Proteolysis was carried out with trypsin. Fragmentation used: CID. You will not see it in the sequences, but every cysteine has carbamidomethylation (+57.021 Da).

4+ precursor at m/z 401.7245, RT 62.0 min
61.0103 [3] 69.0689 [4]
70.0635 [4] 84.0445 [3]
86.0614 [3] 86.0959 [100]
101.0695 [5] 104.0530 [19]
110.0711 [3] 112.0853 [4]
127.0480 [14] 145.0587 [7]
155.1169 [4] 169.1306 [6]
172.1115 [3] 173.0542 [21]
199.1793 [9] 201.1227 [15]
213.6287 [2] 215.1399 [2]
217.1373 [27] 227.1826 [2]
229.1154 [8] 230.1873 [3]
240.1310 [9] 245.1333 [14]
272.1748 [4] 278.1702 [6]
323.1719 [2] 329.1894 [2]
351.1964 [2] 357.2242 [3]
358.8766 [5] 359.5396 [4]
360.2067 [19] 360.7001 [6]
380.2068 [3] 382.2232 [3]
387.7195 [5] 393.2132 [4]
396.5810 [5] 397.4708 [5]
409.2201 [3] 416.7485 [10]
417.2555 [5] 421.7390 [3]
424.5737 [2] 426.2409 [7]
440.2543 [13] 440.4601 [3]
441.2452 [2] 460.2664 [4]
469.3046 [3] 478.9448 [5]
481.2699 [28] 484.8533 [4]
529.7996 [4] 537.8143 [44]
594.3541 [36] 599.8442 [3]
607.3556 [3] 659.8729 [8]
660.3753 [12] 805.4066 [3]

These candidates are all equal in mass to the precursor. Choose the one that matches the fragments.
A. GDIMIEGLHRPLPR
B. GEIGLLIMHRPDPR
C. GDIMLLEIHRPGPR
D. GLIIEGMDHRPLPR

Option C. How many b and y ions does each candidate match? 7 for A, 1 for B, 14 for C and 1 for D.

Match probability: 99%
Identified fragments:
272.1748 → y2
329.1894 → y3
426.2409 → y4
213.6287 → y4(2+)
360.2067 → y6(2+)
416.7485 → y7(2+)
278.1702 → y7(3+)
481.2699 → y8(2+)
537.8143 → y9(2+)
358.8766 → y9(3+)
594.3541 → y10(2+)
659.8729 → y11(2+)
440.2543 → y11(3+)
173.0542 → b2
409.2201 → y4-17
145.0587 → a2
397.4708 → precursor-17(4+)
217.1373 → internal IM-28
245.1333 → internal IM
469.3046 → internal LLEI
70.0635 → imm(P)
84.0445 → imm(E-18)
86.0959 → imm(L/I)
104.0530 → imm(M)
110.0711 → imm(H)
112.0853 → imm(R-17)
660.3753 → y11(2+) M+1